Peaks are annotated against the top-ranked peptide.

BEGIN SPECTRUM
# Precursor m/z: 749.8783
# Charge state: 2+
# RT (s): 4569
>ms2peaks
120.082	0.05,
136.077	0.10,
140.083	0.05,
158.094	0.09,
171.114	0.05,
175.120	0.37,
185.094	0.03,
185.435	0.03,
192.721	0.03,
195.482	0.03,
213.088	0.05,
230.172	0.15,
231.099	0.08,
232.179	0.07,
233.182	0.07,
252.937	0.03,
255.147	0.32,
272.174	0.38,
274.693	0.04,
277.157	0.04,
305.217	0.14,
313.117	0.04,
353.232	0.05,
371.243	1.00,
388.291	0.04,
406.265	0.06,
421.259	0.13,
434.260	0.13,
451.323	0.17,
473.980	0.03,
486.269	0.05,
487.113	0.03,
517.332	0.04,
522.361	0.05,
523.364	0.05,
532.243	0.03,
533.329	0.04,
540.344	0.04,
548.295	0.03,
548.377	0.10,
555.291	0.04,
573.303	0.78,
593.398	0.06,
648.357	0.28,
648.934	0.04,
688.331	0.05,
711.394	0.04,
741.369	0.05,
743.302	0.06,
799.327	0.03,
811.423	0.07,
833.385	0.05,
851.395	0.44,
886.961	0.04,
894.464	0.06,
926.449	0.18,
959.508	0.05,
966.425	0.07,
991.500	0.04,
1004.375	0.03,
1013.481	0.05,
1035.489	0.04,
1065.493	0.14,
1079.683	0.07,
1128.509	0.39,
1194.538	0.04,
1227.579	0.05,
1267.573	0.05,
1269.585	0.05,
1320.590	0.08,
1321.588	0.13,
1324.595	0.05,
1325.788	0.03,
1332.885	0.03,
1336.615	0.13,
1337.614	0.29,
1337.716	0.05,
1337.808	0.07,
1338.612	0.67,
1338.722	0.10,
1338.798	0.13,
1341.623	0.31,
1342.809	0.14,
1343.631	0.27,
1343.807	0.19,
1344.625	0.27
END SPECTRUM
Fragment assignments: 175.120 -> y1 +R, 272.174 -> y2 +P, 371.243 -> y3 +V, 486.269 -> y4 +D, 573.303 -> y5 +S, 688.331 -> y6 +D, 851.395 -> y7 +Y, 966.425 -> y8 +D, 1065.493 -> y9 +V, 434.260 -> b1 +(+304.21)-E, 533.329 -> b2 +V, 648.357 -> b3 +D, 811.423 -> b4 +Y, 926.449 -> b5 +D, 1013.481 -> b6 +S, 1128.509 -> b7 +D, 1227.579 -> b8 +V, 158.094 -> y1-NH3, 255.147 -> y2-NH3, 353.232 -> y3-H2O, 555.291 -> y5-H2O, 833.385 -> y7-H2O, 406.265 -> a1, 741.369 -> p-NH3(2+), 136.077 -> imm. Y, 305.217 -> tag ion
Candidate: (+304.21)-EVDYDSDVPR (prob. 0.99)
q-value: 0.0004
Protein: GTP-binding protein 2 (Gtpbp2, Q3UJK4)
Species: Mus musculus
Neutral mass: 1497.742 Da

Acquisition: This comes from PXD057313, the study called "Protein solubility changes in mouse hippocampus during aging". The sample was obtained from Mus musculus. Sample conditions: run type: fraction series; material: hippocampus; fraction: 7. The proteins had been digested by trypsin. MS/MS on Orbitrap Exploris 480, fragmentation by HCD.